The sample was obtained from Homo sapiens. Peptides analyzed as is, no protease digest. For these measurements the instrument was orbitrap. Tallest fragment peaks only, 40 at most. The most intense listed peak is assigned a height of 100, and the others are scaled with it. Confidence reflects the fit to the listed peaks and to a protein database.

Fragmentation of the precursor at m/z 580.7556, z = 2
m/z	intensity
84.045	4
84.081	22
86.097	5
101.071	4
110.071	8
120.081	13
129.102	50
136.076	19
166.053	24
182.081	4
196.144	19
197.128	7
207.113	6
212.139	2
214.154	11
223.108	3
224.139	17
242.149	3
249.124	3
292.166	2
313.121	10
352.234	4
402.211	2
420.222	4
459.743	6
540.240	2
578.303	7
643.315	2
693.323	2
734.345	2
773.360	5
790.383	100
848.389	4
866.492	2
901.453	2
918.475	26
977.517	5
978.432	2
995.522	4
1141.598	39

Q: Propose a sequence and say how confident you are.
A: KYQAQDNFM[+15.9949], 99%

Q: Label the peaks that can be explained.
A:
166.05  y1
84.08  Imm-K-NH3
136.08  Imm-Y
120.08  Imm-F
313.12  y2
848.39  b7
84.05  Imm-Q-NH3
101.07  Imm-Q
420.22  b3
249.12  y2-CH4SO
734.35  b6
402.21  b3-H2O
292.17  b2
978.43  b8-NH3

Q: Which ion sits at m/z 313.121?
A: Ion y2 is the peak at m/z 313.121: the last 2 residues (FM), charge 1+.